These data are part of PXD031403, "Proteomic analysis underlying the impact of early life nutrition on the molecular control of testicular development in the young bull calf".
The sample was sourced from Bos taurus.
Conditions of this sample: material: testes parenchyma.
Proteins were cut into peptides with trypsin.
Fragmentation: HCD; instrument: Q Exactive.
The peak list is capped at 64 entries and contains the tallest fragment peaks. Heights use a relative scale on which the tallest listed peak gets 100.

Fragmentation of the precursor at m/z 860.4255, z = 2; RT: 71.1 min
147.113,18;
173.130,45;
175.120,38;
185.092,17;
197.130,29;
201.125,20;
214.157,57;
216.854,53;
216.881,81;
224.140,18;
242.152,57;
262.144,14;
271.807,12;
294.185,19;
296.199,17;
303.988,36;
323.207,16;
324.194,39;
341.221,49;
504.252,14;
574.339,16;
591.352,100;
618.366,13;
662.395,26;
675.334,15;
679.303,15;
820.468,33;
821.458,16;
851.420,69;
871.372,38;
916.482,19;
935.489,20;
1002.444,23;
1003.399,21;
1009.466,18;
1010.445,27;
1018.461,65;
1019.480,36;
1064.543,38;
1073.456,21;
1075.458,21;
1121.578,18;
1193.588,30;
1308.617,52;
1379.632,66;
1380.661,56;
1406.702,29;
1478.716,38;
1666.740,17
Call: QLVADEEDSAAPSLFK
Estimated probability: 99%
Alternatives: none in contention
Error: +0.1 ppm; Share of listed intensity explained: 52%; Protein's organism: Bos taurus; Observed mass: 1718.836 Da
Annotation: y1 (147.113) | y2 (294.185) | y5 (591.352) | y6 (662.395) | y8 (820.468) | y9 (935.489) | y10 (1064.543) | y11 (1193.588) | y12 (1308.617) | y13 (1379.632) | y14 (1478.716) | b2 (242.152) | b3 (341.221) | y5-NH3 (574.339) | b2-H2O (224.140) | b3-H2O (323.207) | b3-NH3 (324.194) | a2 (214.157) | parent-H2O^2+ (851.420) | int SL-CO (173.130) | int PS (185.092) | int SL (201.125)